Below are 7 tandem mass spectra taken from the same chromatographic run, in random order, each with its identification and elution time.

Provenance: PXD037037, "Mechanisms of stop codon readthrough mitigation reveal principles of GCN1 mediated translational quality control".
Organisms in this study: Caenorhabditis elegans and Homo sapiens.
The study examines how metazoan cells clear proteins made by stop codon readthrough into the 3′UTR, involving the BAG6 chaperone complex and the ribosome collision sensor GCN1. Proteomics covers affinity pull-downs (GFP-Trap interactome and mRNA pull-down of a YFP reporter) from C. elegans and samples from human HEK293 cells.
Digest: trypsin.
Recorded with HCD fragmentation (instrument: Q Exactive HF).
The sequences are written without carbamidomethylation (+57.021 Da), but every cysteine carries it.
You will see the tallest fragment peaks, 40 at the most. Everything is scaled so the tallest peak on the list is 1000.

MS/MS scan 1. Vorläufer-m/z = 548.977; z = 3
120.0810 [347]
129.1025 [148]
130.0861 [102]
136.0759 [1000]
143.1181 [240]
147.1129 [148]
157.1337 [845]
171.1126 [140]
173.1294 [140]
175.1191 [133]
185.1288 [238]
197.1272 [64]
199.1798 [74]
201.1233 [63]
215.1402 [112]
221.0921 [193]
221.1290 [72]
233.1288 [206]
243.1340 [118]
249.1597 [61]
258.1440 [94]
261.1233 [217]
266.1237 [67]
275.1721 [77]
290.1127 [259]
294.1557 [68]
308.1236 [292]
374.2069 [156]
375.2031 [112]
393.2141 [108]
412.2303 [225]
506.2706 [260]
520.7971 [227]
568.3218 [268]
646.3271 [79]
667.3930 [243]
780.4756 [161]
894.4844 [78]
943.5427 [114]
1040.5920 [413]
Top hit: ALYGSIPYLVGVHQK 99%
Assignments:
y1	147.1129
y2	275.1721
y3	412.2303
y5	568.3218
y6	667.3930
y7	780.4756
y8	943.5427
y9	1040.5920
y9 2+	520.7971
b2	185.1288
y1-H2O	129.1025
y1-NH3	130.0861
y2-NH3	258.1440
a2	157.1337
internal-SI-CO	173.1294
internal-SI	201.1233
internal-YG	221.0921
internal-PY-CO	233.1288
internal-PY	261.1233
internal-HQ	266.1237
internal-YGS-H2O	290.1127
internal-GVH	294.1557
internal-YGS	308.1236
internal-IPY	374.2069
imm(Y)	136.0759
Retention time: 123.2 min

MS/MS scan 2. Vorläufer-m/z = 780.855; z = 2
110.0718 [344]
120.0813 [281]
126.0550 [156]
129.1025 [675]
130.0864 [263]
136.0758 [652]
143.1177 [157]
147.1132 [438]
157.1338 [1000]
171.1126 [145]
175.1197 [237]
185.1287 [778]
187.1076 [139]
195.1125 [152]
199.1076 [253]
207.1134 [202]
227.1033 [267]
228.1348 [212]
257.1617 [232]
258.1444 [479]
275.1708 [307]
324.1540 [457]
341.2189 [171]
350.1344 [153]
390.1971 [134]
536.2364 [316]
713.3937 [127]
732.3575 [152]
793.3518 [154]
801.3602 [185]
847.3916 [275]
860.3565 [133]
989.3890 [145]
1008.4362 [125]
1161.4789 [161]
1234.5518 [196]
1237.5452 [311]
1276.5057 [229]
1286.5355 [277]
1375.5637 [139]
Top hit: PPEPDWASQYDQK 99%
Assignments:
y1	147.1132
y2	275.1708
y3	390.1971
y10	1237.5452
b2	195.1125
b3	324.1540
b5	536.2364
b7	793.3518
b9	1008.4362
b11	1286.5355
y1-H2O	129.1025
y1-NH3	130.0864
y2-H2O	257.1617
y2-NH3	258.1444
imm(Y)	136.0758
Retention time: 78.0 min

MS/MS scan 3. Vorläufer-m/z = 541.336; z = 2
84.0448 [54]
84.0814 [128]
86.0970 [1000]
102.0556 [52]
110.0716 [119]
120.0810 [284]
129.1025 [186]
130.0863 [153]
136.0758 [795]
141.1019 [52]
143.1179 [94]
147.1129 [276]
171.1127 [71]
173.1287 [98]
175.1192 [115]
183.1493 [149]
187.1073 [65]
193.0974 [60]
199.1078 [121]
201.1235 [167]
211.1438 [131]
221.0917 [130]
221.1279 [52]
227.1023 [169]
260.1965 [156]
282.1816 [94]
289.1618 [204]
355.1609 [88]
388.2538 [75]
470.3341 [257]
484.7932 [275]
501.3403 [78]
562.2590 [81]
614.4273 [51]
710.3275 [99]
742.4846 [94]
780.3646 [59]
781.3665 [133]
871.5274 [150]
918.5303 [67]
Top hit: LPEQLLGAIK 99%
Assignments:
y1	147.1129
y2	260.1965
y4	388.2538
y5	501.3403
y6	614.4273
y7	742.4846
y8	871.5274
y9 2+	484.7932
b2	211.1438
y1-H2O	129.1025
y1-NH3	130.0863
b9-NH3	918.5303
a2	183.1493
internal-LG-CO	143.1179
internal-LG	171.1127
internal-PE-CO	199.1078
internal-PE	227.1023
internal-PEQ	355.1609
imm(E-H2O)	84.0448
imm(K-NH3)	84.0814
imm(L/I)	86.0970
imm(E)	102.0556
Retention time: 117.0 min

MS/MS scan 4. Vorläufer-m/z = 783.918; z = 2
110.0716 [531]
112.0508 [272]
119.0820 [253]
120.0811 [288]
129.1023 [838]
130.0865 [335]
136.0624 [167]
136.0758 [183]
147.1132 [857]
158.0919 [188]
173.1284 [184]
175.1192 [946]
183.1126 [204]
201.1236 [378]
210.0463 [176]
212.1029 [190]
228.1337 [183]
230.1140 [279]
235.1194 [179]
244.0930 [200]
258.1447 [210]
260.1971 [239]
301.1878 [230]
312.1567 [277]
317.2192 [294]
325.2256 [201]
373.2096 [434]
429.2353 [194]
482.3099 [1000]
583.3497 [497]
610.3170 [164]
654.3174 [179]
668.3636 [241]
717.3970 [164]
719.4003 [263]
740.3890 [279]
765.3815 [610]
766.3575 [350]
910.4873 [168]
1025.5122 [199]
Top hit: LSEVIN[Deamidated]NRHENIK 90%
Assignments:
y1	147.1132
y2	260.1971
y7	910.4873
y8	1025.5122
b2	201.1236
b4	429.2353
b11 2+	654.3174
y1-H2O	129.1023
y1-NH3	130.0865
b2-H2O	183.1126
b3-H2O	312.1567
a2	173.1284
imm(H)	110.0716
Retention time: 43.5 min

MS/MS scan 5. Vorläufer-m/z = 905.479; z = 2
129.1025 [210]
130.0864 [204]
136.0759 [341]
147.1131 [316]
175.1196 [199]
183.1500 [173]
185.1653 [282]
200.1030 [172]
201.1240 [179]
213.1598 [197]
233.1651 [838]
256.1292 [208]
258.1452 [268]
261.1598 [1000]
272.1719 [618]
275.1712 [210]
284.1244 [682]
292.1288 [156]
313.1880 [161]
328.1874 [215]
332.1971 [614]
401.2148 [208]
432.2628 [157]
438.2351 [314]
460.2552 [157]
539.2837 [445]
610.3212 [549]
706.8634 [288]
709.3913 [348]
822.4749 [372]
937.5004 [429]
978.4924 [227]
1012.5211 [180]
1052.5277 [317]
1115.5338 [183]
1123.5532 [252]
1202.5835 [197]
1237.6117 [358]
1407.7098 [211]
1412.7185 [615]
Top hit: FLAAGLNADN[Deamidated]LVATYQK 99%
Assignments:
y1	147.1131
y2	275.1712
y3	438.2351
y4	539.2837
y5	610.3212
y6	709.3913
y7	822.4749
y8	937.5004
y9	1052.5277
y11	1237.6117
y13	1407.7098
b2	261.1598
b3	332.1971
b5	460.2552
y1-H2O	129.1025
y1-NH3	130.0864
y2-NH3	258.1452
a2	233.1651
a5	432.2628
internal-LV-CO	185.1653
internal-AAG	200.1030
internal-LV	213.1598
internal-YQ	292.1288
internal-LAAG	313.1880
internal-N[Deamidated]LV	328.1874
imm(Y)	136.0759
Retention time: 133.6 min

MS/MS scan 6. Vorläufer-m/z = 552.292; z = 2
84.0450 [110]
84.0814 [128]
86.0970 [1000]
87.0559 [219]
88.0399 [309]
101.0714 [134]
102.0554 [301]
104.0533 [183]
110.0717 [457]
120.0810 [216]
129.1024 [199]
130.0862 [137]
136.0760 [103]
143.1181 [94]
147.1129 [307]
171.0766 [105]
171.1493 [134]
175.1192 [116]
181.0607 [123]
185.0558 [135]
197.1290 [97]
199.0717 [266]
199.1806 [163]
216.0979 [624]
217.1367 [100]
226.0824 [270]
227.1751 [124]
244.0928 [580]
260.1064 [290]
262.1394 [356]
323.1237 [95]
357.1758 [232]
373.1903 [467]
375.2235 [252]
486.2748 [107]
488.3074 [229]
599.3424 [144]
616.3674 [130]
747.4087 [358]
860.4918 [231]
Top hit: NELMQLLDK 99%
Assignments:
y1	147.1129
y2	262.1394
y3	375.2235
y4	488.3074
y5	616.3674
y6	747.4087
y7	860.4918
b2	244.0928
b3	357.1758
y1-H2O	129.1024
y1-NH3	130.0862
y5-NH3	599.3424
b2-H2O	226.0824
a1	87.0559
a2	216.0979
internal-LL-CO	199.1806
internal-LL	227.1751
internal-MQ	260.1064
internal-LMQ	373.1903
internal-LMQL	486.2748
imm(E-H2O)	84.0450
imm(K-NH3)	84.0814
imm(L/I)	86.0970
imm(D)	88.0399
imm(Q)	101.0714
imm(E)	102.0554
imm(M)	104.0533
Retention time: 121.2 min

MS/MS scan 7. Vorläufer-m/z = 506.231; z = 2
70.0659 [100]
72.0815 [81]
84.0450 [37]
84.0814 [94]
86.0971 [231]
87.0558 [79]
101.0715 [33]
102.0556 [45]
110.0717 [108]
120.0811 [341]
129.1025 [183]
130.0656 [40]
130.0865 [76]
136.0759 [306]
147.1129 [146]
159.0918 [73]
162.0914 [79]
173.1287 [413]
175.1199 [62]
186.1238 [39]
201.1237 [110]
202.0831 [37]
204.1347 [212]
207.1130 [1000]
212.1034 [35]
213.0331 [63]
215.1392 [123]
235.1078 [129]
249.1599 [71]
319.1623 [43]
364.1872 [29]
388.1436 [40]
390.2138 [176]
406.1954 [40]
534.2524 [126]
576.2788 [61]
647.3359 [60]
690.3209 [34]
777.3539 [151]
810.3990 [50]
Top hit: SFSNGEWGK 99%
Assignments:
y1	147.1129
y2	204.1347
y3	390.2138
y5	576.2788
y6	690.3209
y7	777.3539
b2	235.1078
y1-H2O	129.1025
y1-NH3	130.0865
y2-H2O	186.1238
a2	207.1130
internal-SN	202.0831
internal-SNGE	388.1436
imm(E-H2O)	84.0450
imm(K-NH3)	84.0814
imm(N)	87.0558
imm(E)	102.0556
imm(F)	120.0811
imm(W)	159.0918
Retention time: 49.3 min